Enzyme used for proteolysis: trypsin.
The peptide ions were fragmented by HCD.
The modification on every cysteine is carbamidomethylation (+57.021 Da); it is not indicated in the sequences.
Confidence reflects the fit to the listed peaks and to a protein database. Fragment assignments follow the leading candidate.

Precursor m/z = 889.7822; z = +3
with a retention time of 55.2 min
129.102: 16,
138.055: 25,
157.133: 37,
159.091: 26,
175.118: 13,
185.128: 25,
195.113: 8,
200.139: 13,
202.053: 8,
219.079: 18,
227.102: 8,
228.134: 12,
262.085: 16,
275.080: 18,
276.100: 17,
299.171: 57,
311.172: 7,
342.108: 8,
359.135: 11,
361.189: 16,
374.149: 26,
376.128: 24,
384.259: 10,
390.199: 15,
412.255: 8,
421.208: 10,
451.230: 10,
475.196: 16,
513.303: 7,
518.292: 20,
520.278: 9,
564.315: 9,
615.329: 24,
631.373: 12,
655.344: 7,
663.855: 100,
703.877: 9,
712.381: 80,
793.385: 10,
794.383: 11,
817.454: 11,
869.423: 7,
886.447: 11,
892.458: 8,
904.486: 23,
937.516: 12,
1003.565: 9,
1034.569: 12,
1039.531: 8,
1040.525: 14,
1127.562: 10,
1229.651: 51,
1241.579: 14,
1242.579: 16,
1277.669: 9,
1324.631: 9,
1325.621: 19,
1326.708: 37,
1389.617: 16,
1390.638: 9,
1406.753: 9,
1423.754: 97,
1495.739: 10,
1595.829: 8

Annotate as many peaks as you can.
y3 +NEK at 390.199; y4 +K at 518.292; y5 +L at 631.373; y6 +W at 817.454; y7 +S at 904.486; y8 +V at 1003.565; y10 +PE at 1229.651; y10++ at 615.329; y11 +P at 1326.708; y11++ at 663.855; y12 +P at 1423.754; y12++ at 712.381; b2 +AL at 185.128; b3 +N at 299.171; b4 +L at 412.255; b5 +T at 513.303; b8 +CNV at 886.447; y1-H2O at 129.102; y11-NH3++ at 655.344; b8-NH3 at 869.423; a2 at 157.133; a4 at 384.259; int. PP at 195.113; int. LN-CO at 200.139; int. PE at 227.102; int. LN at 228.134; int. TC at 262.085; int. CN at 275.080; int. WGD at 359.135; int. CNV at 374.149; int. TCN at 376.128; int. PPPE at 421.208; int. TCNV at 475.196; int. PPPEV at 520.278; imm. W at 159.091

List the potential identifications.
ALNLTCNVWGDPPPEVSWLKNEK, 0.99

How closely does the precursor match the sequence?
The theoretical m/z is 889.7794, which gives an error of +3.2 ppm.

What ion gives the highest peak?
The peak at m/z 663.855 comes from y11++, that is, the last 11 residues (PPEVSWLKNEK), charge 2+.

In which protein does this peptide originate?
Myomesin-1 (MYOM1, P52179), residues 1589 to 1611.